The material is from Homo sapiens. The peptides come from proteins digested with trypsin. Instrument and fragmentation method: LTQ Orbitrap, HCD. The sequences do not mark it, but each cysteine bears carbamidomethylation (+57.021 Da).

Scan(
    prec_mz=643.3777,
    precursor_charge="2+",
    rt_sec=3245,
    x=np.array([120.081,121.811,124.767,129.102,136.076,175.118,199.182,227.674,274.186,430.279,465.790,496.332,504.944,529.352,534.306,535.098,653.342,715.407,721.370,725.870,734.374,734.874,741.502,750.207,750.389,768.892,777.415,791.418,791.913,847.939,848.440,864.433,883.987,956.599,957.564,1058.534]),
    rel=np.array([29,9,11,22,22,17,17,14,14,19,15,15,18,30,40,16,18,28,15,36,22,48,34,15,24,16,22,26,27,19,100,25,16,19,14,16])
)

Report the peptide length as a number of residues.
Number of residues: 12.

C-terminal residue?
That is arginine (R).

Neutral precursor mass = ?
1284.741 Da. Working: subtract the proton mass 1.00728 from the m/z, then multiply by 2.

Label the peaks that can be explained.
175.118 = y1 +R | 274.186 = y2 +V | 430.279 = y4 +GV | 529.352 = y5 +V | 741.502 = y7 +VI | 956.599 = y9 +NT | 534.306 = y10-H2O++

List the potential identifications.
LSENTVIVGVVR, 99%